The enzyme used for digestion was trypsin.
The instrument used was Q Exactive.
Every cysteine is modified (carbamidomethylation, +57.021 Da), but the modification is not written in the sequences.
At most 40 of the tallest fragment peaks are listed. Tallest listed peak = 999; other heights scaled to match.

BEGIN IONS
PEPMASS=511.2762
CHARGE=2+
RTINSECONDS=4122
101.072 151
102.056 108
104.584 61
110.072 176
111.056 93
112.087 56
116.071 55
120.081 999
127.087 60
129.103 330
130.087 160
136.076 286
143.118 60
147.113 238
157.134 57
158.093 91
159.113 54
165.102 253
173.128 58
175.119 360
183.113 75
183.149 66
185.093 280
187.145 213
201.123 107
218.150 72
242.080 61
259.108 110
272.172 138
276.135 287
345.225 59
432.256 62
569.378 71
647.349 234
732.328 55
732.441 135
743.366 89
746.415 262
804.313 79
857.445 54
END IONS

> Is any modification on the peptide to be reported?
None.

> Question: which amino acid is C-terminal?
Arginine, written R.

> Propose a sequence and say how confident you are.
FQVSQGTVR
Estimated confidence: confident

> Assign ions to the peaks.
{"imm F": 120.081, "y1": 175.119, "b2": 276.135, "y7": 746.415, "y6": 647.349, "imm Q": 101.072, "b2-NH3": 259.108, "y1-NH3": 158.093, "y4": 432.256, "imm R-NH3": 112.087, "y8-NH3": 857.445}

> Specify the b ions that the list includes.
b2.